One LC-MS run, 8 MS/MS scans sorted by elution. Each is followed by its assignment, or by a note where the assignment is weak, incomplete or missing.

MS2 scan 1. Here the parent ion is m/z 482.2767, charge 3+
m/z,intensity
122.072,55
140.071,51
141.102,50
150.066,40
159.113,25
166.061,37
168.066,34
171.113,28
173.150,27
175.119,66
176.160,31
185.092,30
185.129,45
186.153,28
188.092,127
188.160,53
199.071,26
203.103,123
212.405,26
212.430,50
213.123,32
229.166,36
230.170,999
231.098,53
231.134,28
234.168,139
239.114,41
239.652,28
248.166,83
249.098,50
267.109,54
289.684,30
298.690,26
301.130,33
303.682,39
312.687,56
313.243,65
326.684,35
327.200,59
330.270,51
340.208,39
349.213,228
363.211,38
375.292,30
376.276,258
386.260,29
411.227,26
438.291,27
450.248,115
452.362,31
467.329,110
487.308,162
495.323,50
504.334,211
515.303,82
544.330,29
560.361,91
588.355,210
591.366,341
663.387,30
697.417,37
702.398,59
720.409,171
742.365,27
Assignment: TEK[TMT6plex]HESQK[TMT6plex] (99%)
What each peak is: 203.103 -> a2 | 230.170 -> intact tag | 231.098 -> b2 | 363.211 -> b4(2+) | 376.276 -> y1 | 487.308 -> y2-NH3 | 504.334 -> y2 | 560.361 -> a3 | 588.355 -> b3 | 591.366 -> y3 | 663.387 -> y7-H2O(2+) | 702.398 -> y4-H2O | 720.409 -> y4

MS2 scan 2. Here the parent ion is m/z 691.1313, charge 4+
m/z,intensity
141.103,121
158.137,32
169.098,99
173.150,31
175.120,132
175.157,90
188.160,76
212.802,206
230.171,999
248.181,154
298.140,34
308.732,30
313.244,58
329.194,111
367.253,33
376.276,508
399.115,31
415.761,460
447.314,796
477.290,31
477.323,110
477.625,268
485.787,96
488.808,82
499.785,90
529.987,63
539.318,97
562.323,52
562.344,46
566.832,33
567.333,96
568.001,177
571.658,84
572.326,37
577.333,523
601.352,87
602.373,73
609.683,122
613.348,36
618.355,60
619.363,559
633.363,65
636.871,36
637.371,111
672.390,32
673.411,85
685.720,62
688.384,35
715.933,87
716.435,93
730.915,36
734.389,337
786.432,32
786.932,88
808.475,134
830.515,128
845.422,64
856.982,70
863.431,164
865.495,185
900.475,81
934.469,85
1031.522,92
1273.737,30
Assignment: [TMT6plex]-GK[TMT6plex]ADAGK[TMT6plex]DANNPAEN[Deamidated]GDAK[TMT6plex] as its M+1 isotope (90%)
What each peak is: 141.103 -> PA-CO internal | 169.098 -> PA internal | 230.171 -> intact tag | 298.140 -> PAE internal | 376.276 -> y1 | 415.761 -> b4(2+) | 447.314 -> y2 | 477.625 -> b8(3+) | 539.318 -> b10(3+) | 562.344 -> y3 | 577.333 -> b11(3+) | 601.352 -> y4-H2O | 609.683 -> b12(3+) | 619.363 -> y4 | 633.363 -> b13(3+) | 715.933 -> b8(2+) | 716.435 -> b8(2+)+i | 734.389 -> y5 | 808.475 -> b10(2+) | 830.515 -> b4 | 845.422 -> y6-H2O | 856.982 -> b11-NH3(2+) | 863.431 -> y6 | 865.495 -> b11(2+) | 934.469 -> y7 | 1031.522 -> y8

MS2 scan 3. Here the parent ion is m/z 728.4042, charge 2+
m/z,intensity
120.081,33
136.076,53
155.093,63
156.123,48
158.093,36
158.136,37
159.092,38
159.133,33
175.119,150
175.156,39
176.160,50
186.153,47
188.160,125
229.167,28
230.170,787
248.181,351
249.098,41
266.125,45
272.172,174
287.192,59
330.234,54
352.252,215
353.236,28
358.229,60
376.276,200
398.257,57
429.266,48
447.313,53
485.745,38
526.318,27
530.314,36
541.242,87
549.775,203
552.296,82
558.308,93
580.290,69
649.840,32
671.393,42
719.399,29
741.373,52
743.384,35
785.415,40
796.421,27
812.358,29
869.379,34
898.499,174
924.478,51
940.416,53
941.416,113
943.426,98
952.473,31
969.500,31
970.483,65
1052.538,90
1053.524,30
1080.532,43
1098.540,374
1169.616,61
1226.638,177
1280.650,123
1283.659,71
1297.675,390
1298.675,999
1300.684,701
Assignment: not identified

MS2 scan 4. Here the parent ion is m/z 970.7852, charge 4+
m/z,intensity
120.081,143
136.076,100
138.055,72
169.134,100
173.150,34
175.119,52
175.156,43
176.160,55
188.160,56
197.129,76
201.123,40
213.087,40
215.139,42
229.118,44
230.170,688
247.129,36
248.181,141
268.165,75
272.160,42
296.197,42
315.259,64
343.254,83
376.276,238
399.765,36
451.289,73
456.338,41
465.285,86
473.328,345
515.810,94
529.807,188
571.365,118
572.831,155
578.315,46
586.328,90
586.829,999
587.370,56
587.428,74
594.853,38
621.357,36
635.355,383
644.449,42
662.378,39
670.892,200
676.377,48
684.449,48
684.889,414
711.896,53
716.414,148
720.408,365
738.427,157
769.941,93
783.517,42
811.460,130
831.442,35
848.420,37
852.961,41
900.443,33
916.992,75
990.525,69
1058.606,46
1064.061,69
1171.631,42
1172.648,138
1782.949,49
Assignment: [TMT6plex]-K[TMT6plex]GPGMENPVAVTIFFGANDSSLK[TMT6plex]DENPK[TMT6plex] as its M+1 isotope (99%)
What each peak is: 120.081 -> imm. F | 169.134 -> PV-CO internal | 197.129 -> PV internal | 201.123 -> VT internal | 215.139 -> TI internal | 230.170 -> intact tag | 268.165 -> PVA internal | 272.160 -> AVT internal | 376.276 -> y1 | 399.765 -> b4(2+) | 465.285 -> b5(2+) | 473.328 -> y2 | 529.807 -> b6(2+) | 578.315 -> b7-NH3(2+) | 586.829 -> b7(2+) | 587.370 -> y3 | 587.428 -> b1 | 594.853 -> y6(2+) | 635.355 -> b8(2+) | 644.449 -> b2 | 676.377 -> b9-NH3(2+) | 684.889 -> b9(2+) | 711.896 -> b10-NH3(2+) | 716.414 -> y4 | 720.408 -> b10(2+) | 738.427 -> y9(2+) | 769.941 -> b11(2+) | 811.460 -> b12-H2O(2+) | 831.442 -> y5 | 852.961 -> y11(2+) | 916.992 -> y13(2+) | 990.525 -> y14(2+) | 1058.606 -> b6 | 1064.061 -> y15(2+) | 1172.648 -> b7

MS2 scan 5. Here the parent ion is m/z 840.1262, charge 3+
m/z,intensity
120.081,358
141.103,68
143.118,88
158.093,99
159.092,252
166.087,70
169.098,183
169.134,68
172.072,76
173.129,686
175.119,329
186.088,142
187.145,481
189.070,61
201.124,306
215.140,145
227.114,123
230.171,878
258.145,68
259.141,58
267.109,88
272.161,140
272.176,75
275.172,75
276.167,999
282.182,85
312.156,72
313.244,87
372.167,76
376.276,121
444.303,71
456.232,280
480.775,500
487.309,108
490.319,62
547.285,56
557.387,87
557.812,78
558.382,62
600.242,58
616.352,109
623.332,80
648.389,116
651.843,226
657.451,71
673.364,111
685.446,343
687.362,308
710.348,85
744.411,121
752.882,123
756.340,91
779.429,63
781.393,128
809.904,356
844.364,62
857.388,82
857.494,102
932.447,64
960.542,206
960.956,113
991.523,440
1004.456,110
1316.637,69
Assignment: SLGQWLQEEK[TMT6plex]VPAIYGVDTR (70%)
What each peak is: 158.093 -> y1-NH3 | 159.092 -> imm. W | 173.129 -> a2 | 175.119 -> y1 | 201.124 -> b2 | 230.171 -> intact tag | 258.145 -> b3 | 259.141 -> y2-NH3 | 276.167 -> y2 | 282.182 -> PAI internal | 372.167 -> GQW internal | 547.285 -> y5 | 616.352 -> EEK[TMT6plex] internal | 710.348 -> y6 | 744.411 -> QEEK[TMT6plex] internal | 991.523 -> y9

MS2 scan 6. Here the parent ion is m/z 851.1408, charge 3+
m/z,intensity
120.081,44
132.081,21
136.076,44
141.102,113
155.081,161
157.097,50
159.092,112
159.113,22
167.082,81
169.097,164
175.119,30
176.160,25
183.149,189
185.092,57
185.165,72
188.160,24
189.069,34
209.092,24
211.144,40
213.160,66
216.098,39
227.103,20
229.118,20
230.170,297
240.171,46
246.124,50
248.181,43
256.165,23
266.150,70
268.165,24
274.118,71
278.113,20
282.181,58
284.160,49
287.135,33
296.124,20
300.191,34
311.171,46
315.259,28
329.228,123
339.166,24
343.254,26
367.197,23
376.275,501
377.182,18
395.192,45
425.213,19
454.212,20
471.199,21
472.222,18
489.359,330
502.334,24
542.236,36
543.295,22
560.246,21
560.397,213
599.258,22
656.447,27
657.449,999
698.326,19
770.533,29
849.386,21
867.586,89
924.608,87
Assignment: IVSWSQAGVEPSVMGVGPIPAIK[TMT6plex] (90%)
What each peak is: 141.102 -> PA-CO internal | 155.081 -> GP internal | 157.097 -> GV internal | 159.092 -> imm. W | 167.082 -> PS-H2O internal | 169.097 -> PA internal | 183.149 -> PI-CO internal | 185.092 -> PS internal | 185.165 -> a2 | 189.069 -> MG internal | 209.092 -> EP-H2O internal | 211.144 -> PI internal | 213.160 -> b2 | 216.098 -> SQ internal | 227.103 -> EP internal | 229.118 -> VE internal | 230.170 -> intact tag | 246.124 -> SW-CO internal | 266.150 -> PSV-H2O internal | 268.165 -> GPI internal | 274.118 -> SW internal | 282.181 -> b3-H2O | 284.160 -> PSV internal | 287.135 -> SQA internal | 300.191 -> b3 | 311.171 -> GVGP internal | 329.228 -> y4(2+) | 376.275 -> y1 | 472.222 -> PSVMG internal | 489.359 -> y2 | 560.397 -> y3 | 657.449 -> y4 | 770.533 -> y5 | 867.586 -> y6 | 924.608 -> y7

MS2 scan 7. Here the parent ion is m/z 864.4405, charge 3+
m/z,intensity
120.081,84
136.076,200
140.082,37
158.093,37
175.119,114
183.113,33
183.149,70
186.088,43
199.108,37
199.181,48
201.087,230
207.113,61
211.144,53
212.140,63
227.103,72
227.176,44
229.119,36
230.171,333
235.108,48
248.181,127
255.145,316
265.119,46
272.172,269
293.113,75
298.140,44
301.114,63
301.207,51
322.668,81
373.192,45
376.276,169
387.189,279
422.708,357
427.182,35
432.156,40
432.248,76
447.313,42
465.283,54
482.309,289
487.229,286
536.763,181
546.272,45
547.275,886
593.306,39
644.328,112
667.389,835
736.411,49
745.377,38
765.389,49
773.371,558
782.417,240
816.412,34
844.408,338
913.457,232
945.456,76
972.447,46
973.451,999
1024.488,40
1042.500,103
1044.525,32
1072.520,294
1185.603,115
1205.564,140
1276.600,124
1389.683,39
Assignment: [TMT6plex]-AMDPEAEVLLAYEM[Oxidation]N[Deamidated]GQPLPR as its M+1 isotope (90%)
What each peak is: 136.076 -> imm. Y | 158.093 -> y1-NH3 | 175.119 -> y1 | 183.149 -> PL-CO internal | 186.088 -> GQ internal | 199.108 -> PE-CO internal | 199.181 -> LL-CO internal | 201.087 -> EA internal | 207.113 -> AY-CO internal | 211.144 -> PL internal | 227.103 -> PE internal | 227.176 -> LL internal | 229.119 -> EV internal | 230.171 -> intact tag | 235.108 -> AY internal | 255.145 -> y2-NH3 | 265.119 -> YE-CO internal | 272.172 -> y2 | 293.113 -> YE internal | 298.140 -> PEA internal | 301.114 -> N[Deamidated]GQ internal | 301.207 -> b1 | 427.182 -> PEAE internal | 432.248 -> b2 | 465.283 -> y4-NH3 | 482.309 -> y4 | 547.275 -> b3 | 644.328 -> b4 | 667.389 -> y6 | 745.377 -> a5 | 765.389 -> y7-NH3 | 773.371 -> b5 | 782.417 -> y7 | 816.412 -> a6 | 844.408 -> b6 | 945.456 -> a7 | 973.451 -> b7 | 1044.525 -> a8 | 1072.520 -> b8 | 1185.603 -> b9

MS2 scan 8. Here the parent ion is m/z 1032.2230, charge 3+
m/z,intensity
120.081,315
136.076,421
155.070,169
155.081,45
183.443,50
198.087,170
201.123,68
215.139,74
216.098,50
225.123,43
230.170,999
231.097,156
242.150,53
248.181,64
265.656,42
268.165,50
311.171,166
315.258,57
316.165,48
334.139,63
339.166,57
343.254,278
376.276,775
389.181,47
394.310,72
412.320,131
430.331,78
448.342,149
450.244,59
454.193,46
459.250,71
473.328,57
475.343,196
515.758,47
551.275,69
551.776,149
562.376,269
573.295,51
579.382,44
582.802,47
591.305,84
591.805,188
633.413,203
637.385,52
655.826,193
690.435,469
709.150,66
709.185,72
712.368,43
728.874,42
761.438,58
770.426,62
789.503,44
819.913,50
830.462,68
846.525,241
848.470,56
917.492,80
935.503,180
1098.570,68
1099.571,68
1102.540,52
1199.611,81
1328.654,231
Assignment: [TMT6plex]-LPSFSSSYTELQSIMYALGVGASVK[TMT6plex] as its M+1 isotope (95%) / [TMT6plex]-LPSFSSSYTELQ[Deamidated]SIMYALGVGASVK[TMT6plex] (5%)
What each peak is, assuming the first: 120.081 -> imm. F | 136.076 -> imm. Y | 198.087 -> QS-H2O internal | 201.123 -> SI internal | 216.098 -> QS internal | 230.170 -> intact tag | 231.097 -> TE internal | 242.150 -> LQ internal | 315.258 -> a1 | 343.254 -> b1 | 376.276 -> y1 | 475.343 -> y2 | 562.376 -> y3 | 633.413 -> y4 | 690.435 -> y5 | 761.438 -> b5 | 789.503 -> y6 | 830.462 -> b6-H2O | 846.525 -> y7 | 848.470 -> b6 | 917.492 -> b7-H2O | 935.503 -> b7 | 1098.570 -> b8 | 1099.571 -> b8+i | 1199.611 -> b9 | 1328.654 -> b10

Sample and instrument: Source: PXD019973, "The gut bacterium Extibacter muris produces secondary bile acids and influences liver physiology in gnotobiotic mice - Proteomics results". Taxonomy: Mus musculus. Mice were colonized from birth with the minimal microbiota Oligo-MM with or without Extibacter muris and fed a low-fat or high-fat diet for eight weeks. Liver proteomes were measured by TMT-labelled untargeted proteomics to assess the effect of E. muris colonization. The sample: material: liver. Proteins were cut into peptides with trypsin. Mass spectrometer: Q Exactive HF.